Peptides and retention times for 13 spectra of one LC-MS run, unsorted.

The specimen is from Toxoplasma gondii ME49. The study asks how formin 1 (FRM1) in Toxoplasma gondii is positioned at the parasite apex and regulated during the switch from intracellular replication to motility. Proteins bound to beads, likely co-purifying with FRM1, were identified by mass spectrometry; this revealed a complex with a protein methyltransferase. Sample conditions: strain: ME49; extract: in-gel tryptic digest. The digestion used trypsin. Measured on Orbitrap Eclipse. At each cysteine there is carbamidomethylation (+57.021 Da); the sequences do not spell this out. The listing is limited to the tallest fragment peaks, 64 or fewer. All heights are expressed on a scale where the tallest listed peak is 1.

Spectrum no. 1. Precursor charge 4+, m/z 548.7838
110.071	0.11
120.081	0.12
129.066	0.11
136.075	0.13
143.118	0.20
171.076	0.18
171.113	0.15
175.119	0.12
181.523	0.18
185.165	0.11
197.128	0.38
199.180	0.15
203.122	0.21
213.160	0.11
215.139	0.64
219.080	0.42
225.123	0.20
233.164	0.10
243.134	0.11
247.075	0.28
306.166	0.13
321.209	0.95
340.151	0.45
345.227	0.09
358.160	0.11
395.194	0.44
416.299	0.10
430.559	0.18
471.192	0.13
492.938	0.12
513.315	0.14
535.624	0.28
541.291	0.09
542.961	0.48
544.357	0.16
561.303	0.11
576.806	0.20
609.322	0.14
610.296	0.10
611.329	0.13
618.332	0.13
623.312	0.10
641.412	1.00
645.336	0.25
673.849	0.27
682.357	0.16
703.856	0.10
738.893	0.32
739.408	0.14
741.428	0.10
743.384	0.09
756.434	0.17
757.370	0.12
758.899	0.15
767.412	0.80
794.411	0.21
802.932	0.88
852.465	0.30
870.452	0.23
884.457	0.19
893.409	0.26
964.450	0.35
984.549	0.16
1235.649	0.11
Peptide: ELDMVAGLQNHIDDPQLRK
Match confidence: firm, 99%
Peak labels: 641.412 -> y5; 321.209 -> y5++; 802.932 -> y14++; 767.412 -> y13++; 215.139 -> a2; 340.151 -> b3-H2O; 219.080 -> internal-DM-CO; 738.893 -> y12++; 852.465 -> y15++; 535.624 -> y14+++; 247.075 -> internal-DM; 673.849 -> y11-NH3++; 794.411 -> y14-NH3++; 225.123 -> b2-H2O; 143.118 -> internal-VA-CO; 756.434 -> y6; 682.357 -> y11++; 544.357 -> y4; 984.549 -> y8; 171.113 -> internal-VA; 758.899 -> y13-NH3++; 609.322 -> y10-H2O++; 739.408 -> y6-NH3; 618.332 -> y10++; 471.192 -> b4-H2O; 492.938 -> y12+++; 243.134 -> b2; 358.160 -> b3; 1235.649 -> y10; 129.066 -> internal-AG; 110.071 -> imm(H); 561.303 -> y9++; 416.299 -> y3
RT: 69.8 min

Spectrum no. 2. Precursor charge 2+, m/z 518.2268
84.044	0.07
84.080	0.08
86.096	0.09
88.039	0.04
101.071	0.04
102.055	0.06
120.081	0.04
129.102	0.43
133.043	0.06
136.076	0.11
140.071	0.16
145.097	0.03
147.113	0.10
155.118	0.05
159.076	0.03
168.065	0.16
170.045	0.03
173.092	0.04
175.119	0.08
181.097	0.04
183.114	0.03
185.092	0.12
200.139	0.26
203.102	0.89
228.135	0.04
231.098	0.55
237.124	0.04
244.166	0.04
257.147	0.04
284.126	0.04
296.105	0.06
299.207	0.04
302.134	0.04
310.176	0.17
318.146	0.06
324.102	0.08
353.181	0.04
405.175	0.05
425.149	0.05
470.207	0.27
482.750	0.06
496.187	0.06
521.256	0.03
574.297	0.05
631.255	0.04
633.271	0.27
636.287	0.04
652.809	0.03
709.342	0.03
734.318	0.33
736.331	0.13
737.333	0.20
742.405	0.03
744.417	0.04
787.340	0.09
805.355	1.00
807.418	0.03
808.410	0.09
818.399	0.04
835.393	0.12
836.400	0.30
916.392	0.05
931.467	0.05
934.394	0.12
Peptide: TEATYCYK
Match confidence: firm, 99%
Peak labels: 805.355 -> y6; 203.102 -> a2; 231.098 -> b2; 129.102 -> y1-H2O; 734.318 -> y5; 470.207 -> y3; 633.271 -> y4; 310.176 -> y2; 934.394 -> y7; 136.076 -> imm(Y); 147.113 -> y1; 787.340 -> y6-H2O; 324.102 -> internal-YC; 84.080 -> imm(K-NH3); 84.044 -> imm(E-H2O); 133.043 -> imm(C(cam)); 496.187 -> internal-ATYC; 296.105 -> internal-YC-CO; 102.055 -> imm(E); 916.392 -> y7-H2O; 425.149 -> internal-TYC; 173.092 -> internal-AT; 284.126 -> b3-H2O; 302.134 -> b3; 145.097 -> internal-AT-CO
RT: 16.1 min

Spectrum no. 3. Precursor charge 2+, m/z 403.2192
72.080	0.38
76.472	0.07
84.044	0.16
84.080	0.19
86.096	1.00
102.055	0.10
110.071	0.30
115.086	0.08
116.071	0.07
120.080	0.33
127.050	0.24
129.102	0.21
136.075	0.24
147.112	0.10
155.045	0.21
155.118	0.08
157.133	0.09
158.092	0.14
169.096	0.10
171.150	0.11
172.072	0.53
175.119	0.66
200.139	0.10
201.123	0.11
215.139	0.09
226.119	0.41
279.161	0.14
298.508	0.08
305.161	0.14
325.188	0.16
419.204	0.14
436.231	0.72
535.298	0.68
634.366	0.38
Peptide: GNVVNFR
Match confidence: firm, 99%
Peak labels: 436.231 -> y3; 535.298 -> y4; 175.119 -> y1; 172.072 -> b2; 634.366 -> y5; 72.080 -> imm(V); 120.080 -> imm(F); 155.045 -> b2-NH3; 419.204 -> y3-NH3; 158.092 -> y1-NH3; 305.161 -> y2-NH3
RT: 25.1 min

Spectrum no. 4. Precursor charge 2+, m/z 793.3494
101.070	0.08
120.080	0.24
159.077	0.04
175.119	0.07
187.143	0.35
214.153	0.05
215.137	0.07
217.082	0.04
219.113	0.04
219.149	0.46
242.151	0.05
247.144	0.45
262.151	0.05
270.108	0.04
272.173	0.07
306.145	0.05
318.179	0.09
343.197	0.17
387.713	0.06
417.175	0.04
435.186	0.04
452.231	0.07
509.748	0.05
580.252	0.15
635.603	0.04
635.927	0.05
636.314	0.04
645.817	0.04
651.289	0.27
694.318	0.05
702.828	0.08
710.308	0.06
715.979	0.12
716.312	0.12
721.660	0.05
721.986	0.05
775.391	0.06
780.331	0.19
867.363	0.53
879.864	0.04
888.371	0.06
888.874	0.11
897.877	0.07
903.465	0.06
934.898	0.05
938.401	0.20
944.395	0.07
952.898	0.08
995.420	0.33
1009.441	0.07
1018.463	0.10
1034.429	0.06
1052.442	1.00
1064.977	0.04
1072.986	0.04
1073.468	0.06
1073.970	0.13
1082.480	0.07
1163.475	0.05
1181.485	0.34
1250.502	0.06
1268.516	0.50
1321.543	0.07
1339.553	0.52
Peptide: VFASEGGASEASCASR
Match confidence: firm, 99%
Peak labels: 1052.442 -> y11; 867.363 -> y8; 1339.553 -> y14; 1268.516 -> y13; 219.149 -> a2; 247.144 -> b2; 1181.485 -> y12; 995.420 -> y10; 651.289 -> y6; 120.080 -> imm(F); 938.401 -> y9; 780.331 -> y7; 580.252 -> y5; 318.179 -> b3; 1321.543 -> y14-H2O; 175.119 -> y1; 1250.502 -> y13-H2O; 1034.429 -> y11-H2O; 1163.475 -> y12-H2O; 306.145 -> internal-FAS; 262.151 -> y2; 217.082 -> internal-SE; 159.077 -> internal-AS; 219.113 -> internal-FA; 435.186 -> internal-FASE
RT: 22.9 min

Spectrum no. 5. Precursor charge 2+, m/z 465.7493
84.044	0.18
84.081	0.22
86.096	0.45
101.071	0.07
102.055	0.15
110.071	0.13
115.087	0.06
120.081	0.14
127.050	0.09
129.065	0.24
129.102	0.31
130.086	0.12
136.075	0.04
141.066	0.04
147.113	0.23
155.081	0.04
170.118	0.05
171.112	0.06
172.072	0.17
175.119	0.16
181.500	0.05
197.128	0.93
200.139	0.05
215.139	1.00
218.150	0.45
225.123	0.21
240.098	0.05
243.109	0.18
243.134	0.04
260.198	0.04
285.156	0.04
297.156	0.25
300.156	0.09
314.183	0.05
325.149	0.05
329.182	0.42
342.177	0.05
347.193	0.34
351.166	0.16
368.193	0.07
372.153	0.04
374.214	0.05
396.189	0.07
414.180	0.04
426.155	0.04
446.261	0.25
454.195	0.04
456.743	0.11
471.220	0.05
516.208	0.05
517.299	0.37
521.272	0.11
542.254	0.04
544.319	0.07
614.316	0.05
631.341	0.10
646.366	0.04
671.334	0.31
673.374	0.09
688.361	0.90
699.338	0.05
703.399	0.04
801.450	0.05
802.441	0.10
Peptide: EIGNAVEAK
Match confidence: firm, 99%
Peak labels: 215.139 -> a2; 688.361 -> y7; 86.096 -> imm(L/I); 218.150 -> y2; 329.182 -> y3-H2O; 517.299 -> y5; 347.193 -> y3; 129.102 -> y1-H2O; 671.334 -> y7-NH3; 446.261 -> y4; 147.113 -> y1; 84.081 -> imm(K-NH3); 225.123 -> b2-H2O; 243.109 -> internal-GNA; 84.044 -> imm(E-H2O); 172.072 -> internal-GN; 102.055 -> a1; 130.086 -> y1-NH3; 456.743 -> prec-H2O++; 631.341 -> y6; 300.156 -> b3; 396.189 -> b4-H2O; 171.112 -> internal-IG; 342.177 -> internal-GNAV; 614.316 -> y6-NH3; 801.450 -> y8; 200.139 -> y2-H2O; 243.134 -> b2; 285.156 -> internal-IGN
RT: 15.9 min

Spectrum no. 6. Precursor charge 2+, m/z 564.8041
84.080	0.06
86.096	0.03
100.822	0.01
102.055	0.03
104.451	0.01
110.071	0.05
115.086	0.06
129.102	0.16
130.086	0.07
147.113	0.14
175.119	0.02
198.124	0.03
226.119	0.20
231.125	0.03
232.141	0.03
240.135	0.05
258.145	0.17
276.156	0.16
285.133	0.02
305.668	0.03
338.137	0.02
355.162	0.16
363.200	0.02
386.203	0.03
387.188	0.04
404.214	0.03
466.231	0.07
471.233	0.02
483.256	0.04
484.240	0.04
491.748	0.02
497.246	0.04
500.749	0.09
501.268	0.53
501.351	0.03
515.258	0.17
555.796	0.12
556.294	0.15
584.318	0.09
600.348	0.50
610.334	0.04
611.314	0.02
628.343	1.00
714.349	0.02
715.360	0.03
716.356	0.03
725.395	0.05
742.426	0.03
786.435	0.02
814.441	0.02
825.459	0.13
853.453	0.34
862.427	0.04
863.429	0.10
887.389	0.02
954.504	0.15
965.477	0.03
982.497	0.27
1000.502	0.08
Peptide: RGEATIPQEK
Match confidence: firm, 99%
Peak labels: 628.343 -> b6; 501.268 -> y4; 600.348 -> a6; 853.453 -> b8; 982.497 -> b9; 226.119 -> internal-PQ; 515.258 -> b5; 258.145 -> y2-H2O; 355.162 -> internal-PQE; 276.156 -> y2; 129.102 -> y1-H2O; 556.294 -> prec-NH3++; 954.504 -> a9; 147.113 -> y1; 825.459 -> a8; 555.796 -> prec-H2O++; 130.086 -> y1-NH3; 84.080 -> imm(K-NH3); 725.395 -> b7; 483.256 -> y4-H2O; 387.188 -> y3-NH3; 610.334 -> b6-H2O; 497.246 -> b5-H2O; 484.240 -> y4-NH3; 86.096 -> imm(L/I); 386.203 -> y3-H2O; 198.124 -> internal-PQ-CO; 404.214 -> y3; 965.477 -> b9-NH3; 305.668 -> b6-H2O++; 102.055 -> imm(E); 611.314 -> b6-NH3; 786.435 -> y7; 491.748 -> b9++; 363.200 -> b7++
RT: 13.5 min

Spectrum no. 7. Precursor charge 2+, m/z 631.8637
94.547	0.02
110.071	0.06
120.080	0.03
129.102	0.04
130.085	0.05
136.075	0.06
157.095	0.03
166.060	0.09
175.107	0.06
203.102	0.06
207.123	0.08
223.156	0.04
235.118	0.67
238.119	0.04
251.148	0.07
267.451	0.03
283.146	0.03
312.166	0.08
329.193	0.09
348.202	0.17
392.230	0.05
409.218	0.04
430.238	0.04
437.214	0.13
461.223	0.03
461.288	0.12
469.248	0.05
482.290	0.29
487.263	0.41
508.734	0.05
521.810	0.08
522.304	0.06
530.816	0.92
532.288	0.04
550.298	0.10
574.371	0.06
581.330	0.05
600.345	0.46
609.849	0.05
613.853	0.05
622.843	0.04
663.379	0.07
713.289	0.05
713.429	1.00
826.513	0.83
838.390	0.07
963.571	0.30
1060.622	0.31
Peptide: TTPHILIGTPGR
Match confidence: firm, 99%
Peak labels: 713.429 -> y7; 530.816 -> y10++; 826.513 -> y8; 235.118 -> internal-PH; 600.345 -> y6; 487.263 -> y5; 1060.622 -> y10; 963.571 -> y9; 482.290 -> y9++; 348.202 -> internal-PHI; 437.214 -> b4; 461.288 -> internal-PHIL; 550.298 -> b5; 329.193 -> y3; 207.123 -> internal-PH-CO; 312.166 -> y3-NH3; 521.810 -> y10-H2O++; 663.379 -> b6; 251.148 -> internal-HI; 574.371 -> internal-PHILI; 522.304 -> y10-NH3++; 203.102 -> b2; 175.107 -> a2; 110.071 -> imm(H); 469.248 -> y5-H2O; 430.238 -> y4; 223.156 -> internal-HI-CO; 532.288 -> b5-H2O; 409.218 -> a4
RT: 40.8 min

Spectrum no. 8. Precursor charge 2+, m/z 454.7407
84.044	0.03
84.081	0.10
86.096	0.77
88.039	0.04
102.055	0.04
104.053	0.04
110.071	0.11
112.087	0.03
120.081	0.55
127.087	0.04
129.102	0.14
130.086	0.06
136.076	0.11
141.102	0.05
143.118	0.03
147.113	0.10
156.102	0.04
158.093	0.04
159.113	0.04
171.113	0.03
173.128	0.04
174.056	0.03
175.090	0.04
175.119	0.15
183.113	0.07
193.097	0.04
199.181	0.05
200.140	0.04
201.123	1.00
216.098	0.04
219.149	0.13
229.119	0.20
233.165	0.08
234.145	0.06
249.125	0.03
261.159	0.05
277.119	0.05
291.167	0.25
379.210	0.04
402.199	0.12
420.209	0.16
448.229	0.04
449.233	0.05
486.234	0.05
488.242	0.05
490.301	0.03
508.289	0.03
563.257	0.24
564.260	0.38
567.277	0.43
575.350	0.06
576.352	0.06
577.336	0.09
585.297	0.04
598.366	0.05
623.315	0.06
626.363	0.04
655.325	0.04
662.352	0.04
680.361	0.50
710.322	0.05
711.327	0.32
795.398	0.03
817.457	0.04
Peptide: DLLFEGSK
Match confidence: firm, 99%
Peak labels: 201.123 -> a2; 86.096 -> imm(L/I); 120.081 -> imm(F); 680.361 -> y6; 567.277 -> y5; 291.167 -> y3; 229.119 -> b2; 420.209 -> y4; 129.102 -> y1-H2O; 402.199 -> y4-H2O; 84.081 -> imm(K-NH3); 147.113 -> y1; 233.165 -> internal-LF-CO; 130.086 -> y1-NH3; 234.145 -> y2; 261.159 -> internal-LF; 277.119 -> internal-FE; 102.055 -> imm(E); 662.352 -> y6-H2O; 88.039 -> a1; 249.125 -> internal-FE-CO; 84.044 -> imm(E-H2O)
RT: 53.2 min

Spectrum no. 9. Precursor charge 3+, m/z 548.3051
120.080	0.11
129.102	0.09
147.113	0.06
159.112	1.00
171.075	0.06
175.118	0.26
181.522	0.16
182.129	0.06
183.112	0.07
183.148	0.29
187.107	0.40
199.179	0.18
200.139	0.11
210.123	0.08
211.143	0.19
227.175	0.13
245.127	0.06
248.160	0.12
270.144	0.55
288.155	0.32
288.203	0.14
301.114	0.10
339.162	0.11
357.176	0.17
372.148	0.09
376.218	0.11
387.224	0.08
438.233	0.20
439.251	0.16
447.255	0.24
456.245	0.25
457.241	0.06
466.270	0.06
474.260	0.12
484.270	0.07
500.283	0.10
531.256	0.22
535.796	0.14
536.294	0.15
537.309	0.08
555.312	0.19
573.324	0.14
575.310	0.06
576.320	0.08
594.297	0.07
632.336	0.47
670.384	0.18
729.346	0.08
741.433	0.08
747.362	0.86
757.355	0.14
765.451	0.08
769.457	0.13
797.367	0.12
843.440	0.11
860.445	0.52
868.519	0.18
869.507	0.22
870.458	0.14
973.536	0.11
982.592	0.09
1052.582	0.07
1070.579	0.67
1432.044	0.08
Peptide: SVTSVVPLIDGQAQTK
Match confidence: firm, 99%
Peak labels: 159.112 -> a2; 747.362 -> y7; 1070.579 -> y10; 270.144 -> b3-H2O; 860.445 -> y8; 632.336 -> y6; 187.107 -> b2; 288.155 -> b3; 183.148 -> internal-PL-CO; 456.245 -> b5-H2O; 447.255 -> y4; 211.143 -> internal-PL; 555.312 -> b6-H2O; 199.179 -> internal-LI-CO; 357.176 -> b4-H2O; 439.251 -> internal-PLID; 536.294 -> y10++ isotope; 573.324 -> b6; 535.796 -> y10++; 227.175 -> internal-LI; 248.160 -> y2; 474.260 -> b5; 973.536 -> y9; 376.218 -> y3; 301.114 -> internal-DGQ; 372.148 -> internal-DGQA; 129.102 -> y1-H2O; 765.451 -> b8-H2O; 387.224 -> internal-VTSV; 576.320 -> y11-H2O++; 729.346 -> y7-H2O; 1052.582 -> y10-H2O; 147.113 -> y1; 575.310 -> y5
RT: 71.7 min

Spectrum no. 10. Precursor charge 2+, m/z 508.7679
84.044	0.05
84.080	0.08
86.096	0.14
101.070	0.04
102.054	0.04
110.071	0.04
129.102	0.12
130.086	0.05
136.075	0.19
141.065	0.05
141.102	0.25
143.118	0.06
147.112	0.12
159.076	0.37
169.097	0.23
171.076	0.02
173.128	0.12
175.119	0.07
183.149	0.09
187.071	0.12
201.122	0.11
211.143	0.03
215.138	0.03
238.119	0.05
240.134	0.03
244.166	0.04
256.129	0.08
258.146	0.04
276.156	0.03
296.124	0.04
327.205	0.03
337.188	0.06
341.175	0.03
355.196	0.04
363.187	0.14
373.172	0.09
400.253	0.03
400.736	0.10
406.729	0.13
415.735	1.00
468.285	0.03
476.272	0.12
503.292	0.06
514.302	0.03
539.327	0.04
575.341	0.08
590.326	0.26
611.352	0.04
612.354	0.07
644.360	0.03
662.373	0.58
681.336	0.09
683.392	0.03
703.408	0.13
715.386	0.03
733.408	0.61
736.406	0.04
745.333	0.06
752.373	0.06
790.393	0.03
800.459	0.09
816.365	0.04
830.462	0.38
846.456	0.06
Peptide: DAPASVLSEK
Match confidence: firm, 99%
Peak labels: 415.735 -> y8++; 733.408 -> y7; 662.373 -> y6; 830.462 -> y8; 159.076 -> a2; 141.102 -> internal-AP-CO; 169.097 -> internal-AP; 86.096 -> imm(L/I); 363.187 -> y3; 406.729 -> y8-H2O++; 187.071 -> b2; 476.272 -> y4; 173.128 -> internal-LS-CO; 129.102 -> y1-H2O; 147.112 -> y1; 201.122 -> internal-LS; 575.341 -> y5; 84.080 -> imm(K-NH3); 256.129 -> a3; 130.086 -> y1-NH3; 84.044 -> imm(E-H2O); 258.146 -> y2-H2O; 355.196 -> internal-PASV; 102.054 -> imm(E); 468.285 -> internal-PASVL; 240.134 -> internal-APA; 644.360 -> y6-H2O; 276.156 -> y2
RT: 32.6 min

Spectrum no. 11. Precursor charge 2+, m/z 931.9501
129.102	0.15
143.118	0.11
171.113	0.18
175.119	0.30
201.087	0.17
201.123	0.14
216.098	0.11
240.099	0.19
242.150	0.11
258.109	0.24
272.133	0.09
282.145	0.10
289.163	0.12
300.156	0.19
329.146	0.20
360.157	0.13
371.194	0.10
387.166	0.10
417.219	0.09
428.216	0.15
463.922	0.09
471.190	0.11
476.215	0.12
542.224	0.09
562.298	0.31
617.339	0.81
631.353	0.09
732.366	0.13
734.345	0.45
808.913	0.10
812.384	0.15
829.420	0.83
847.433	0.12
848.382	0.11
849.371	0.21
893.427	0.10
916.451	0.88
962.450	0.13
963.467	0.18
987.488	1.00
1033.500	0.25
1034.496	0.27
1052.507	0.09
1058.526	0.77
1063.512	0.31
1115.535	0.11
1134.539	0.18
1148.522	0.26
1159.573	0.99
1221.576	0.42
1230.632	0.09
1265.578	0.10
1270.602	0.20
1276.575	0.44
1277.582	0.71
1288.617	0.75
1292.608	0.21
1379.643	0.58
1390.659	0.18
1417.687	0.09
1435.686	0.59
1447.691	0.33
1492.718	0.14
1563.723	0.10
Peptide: VAEQFETAASPDSLQNR
Match confidence: firm, 99%
Peak labels: 987.488 -> y9; 1159.573 -> y11; 916.451 -> y8; 829.420 -> y7; 617.339 -> y5; 1058.526 -> y10; 1288.617 -> y12; 1435.686 -> y13; 175.119 -> y1; 258.109 -> internal-EQ; 329.146 -> internal-AEQ; 1270.602 -> y12-H2O; 240.099 -> internal-EQ-H2O; 300.156 -> b3; 171.113 -> b2; 201.087 -> internal-AE; 428.216 -> b4; 812.384 -> y7-NH3; 201.123 -> internal-SL; 732.366 -> y6; 289.163 -> y2; 476.215 -> internal-AEQF; 242.150 -> internal-LQ; 143.118 -> a2; 282.145 -> b3-H2O; 272.133 -> y2-NH3; 1417.687 -> y13-H2O; 417.219 -> y3
RT: 52.7 min

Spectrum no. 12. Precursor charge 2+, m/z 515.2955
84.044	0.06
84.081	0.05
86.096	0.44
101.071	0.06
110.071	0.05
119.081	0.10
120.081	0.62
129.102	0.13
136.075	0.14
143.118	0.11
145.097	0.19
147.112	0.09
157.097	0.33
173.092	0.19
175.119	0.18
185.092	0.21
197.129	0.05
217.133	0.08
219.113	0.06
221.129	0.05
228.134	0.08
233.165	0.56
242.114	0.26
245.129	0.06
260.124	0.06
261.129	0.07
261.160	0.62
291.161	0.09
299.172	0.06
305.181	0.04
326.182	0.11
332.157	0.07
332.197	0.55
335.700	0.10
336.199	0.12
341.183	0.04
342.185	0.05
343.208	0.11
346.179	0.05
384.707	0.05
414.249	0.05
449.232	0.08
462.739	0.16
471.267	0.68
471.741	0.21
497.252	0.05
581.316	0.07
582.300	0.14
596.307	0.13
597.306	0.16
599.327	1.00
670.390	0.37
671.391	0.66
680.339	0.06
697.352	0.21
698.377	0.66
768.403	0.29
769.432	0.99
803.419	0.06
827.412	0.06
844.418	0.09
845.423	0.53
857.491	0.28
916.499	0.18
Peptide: LFAVQGAPAR
Match confidence: firm, 99%
Peak labels: 599.327 -> y6; 769.432 -> y8; 471.267 -> y5; 120.081 -> imm(F); 261.160 -> b2; 233.165 -> a2; 332.197 -> b3; 86.096 -> imm(L/I); 175.119 -> y1; 916.499 -> y9; 582.300 -> y6-NH3; 343.208 -> y3; 326.182 -> y3-NH3; 228.134 -> internal-VQ; 101.071 -> imm(Q); 219.113 -> internal-FA; 84.044 -> imm(Q-NH3); 299.172 -> internal-AVQ; 414.249 -> y4
RT: 42.0 min

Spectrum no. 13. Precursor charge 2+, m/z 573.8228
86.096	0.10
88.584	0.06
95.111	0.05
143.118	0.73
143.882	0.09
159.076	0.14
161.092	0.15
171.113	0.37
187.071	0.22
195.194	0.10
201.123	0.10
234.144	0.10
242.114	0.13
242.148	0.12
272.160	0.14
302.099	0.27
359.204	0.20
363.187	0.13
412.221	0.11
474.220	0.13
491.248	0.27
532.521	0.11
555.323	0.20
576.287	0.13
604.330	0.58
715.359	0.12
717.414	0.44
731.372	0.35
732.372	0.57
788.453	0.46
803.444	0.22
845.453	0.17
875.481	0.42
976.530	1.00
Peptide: AVTSAIIQESK
Match confidence: firm, 99%
Peak labels: 976.530 -> y9; 143.118 -> a2; 604.330 -> y5; 788.453 -> y7; 717.414 -> y6; 875.481 -> y8; 171.113 -> b2; 491.248 -> y4; 272.160 -> b3; 159.076 -> internal-SA; 363.187 -> y3; 474.220 -> y4-NH3; 242.148 -> internal-IQ; 412.221 -> b5-H2O; 234.144 -> y2; 86.096 -> imm(L/I); 201.123 -> internal-VT
RT: 34.1 min